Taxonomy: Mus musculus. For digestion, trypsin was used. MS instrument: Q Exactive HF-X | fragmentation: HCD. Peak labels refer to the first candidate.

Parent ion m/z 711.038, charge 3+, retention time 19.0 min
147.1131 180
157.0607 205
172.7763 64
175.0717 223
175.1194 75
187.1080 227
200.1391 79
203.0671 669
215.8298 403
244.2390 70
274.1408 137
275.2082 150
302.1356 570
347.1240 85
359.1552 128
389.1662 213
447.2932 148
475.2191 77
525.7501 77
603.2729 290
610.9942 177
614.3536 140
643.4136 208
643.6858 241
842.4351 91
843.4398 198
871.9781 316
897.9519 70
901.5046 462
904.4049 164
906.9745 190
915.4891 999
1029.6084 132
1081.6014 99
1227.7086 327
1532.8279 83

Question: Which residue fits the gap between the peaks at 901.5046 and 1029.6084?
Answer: Observed difference: 128.1038. Matching residue: lysine (K). Residue mass: 128.0950.

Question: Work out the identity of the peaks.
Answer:
| m/z | ion |
|---|---|
| 147.11 | y1 +K |
| 275.21 | y2 +K |
| 447.29 | y4 +TA |
| 643.41 | y6 +PV |
| 901.50 | y9 +GNS |
| 1029.61 | y10 +K |
| 1227.71 | y12 +PT |
| 614.35 | y12^2+ |
| 871.98 | y17^2+ |
| 915.49 | y18^2+ +S |
| 643.69 | y19^3+ +V |
| 203.07 | b2 +SD |
| 302.14 | b3 +V |
| 389.17 | b4 +S |
| 904.40 | b9 |
| 906.97 | y18-NH3^2+ |
| 175.07 | a2 |
| 274.14 | a3 |
| 187.11 | VS internal |
| 200.14 | AK internal |
| 359.16 | DVSG internal |

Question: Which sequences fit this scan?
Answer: SDVSGDSKQPTKGNSPVTAKK
Match confidence: very high, 99%